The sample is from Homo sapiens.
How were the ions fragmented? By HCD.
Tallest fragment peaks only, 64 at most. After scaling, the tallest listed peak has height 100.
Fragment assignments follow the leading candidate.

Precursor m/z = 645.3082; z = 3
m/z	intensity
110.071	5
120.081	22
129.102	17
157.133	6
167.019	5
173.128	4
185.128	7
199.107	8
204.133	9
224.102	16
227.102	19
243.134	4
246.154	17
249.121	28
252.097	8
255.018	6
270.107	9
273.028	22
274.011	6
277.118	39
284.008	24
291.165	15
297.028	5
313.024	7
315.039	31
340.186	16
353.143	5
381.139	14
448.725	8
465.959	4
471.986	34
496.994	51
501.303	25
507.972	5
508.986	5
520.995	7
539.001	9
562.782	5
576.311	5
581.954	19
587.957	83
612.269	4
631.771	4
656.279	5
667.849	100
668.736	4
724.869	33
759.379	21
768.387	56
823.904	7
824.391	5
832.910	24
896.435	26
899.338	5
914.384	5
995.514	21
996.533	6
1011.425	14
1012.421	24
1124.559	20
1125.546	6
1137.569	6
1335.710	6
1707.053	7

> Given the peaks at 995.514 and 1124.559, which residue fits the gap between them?
The peaks are 129.045 apart, matching glutamate (E) with residue mass 129.043.

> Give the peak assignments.
110.071 is imm H, 129.102 is y1-H2O, 204.133 is y2, 252.097 is b3-H2O, 270.107 is b3, 291.165 is y3, 340.186 is PLE internal, 381.139 is b4-H2O, 448.725 is y8²⁺, 501.303 is y5, 562.782 is y10²⁺, 576.311 is PLEVH internal, 587.957 is y16³⁺, 667.849 is y12²⁺, 724.869 is y13²⁺, 759.379 is y7, 768.387 is y14²⁺, 823.904 is y15-H2O²⁺, 824.391 is y15-NH3²⁺, 832.910 is y15²⁺, 995.514 is y9, 1124.559 is y10

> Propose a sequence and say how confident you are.
DGPESNPLEVHEEPLSGK
Probability: 0.99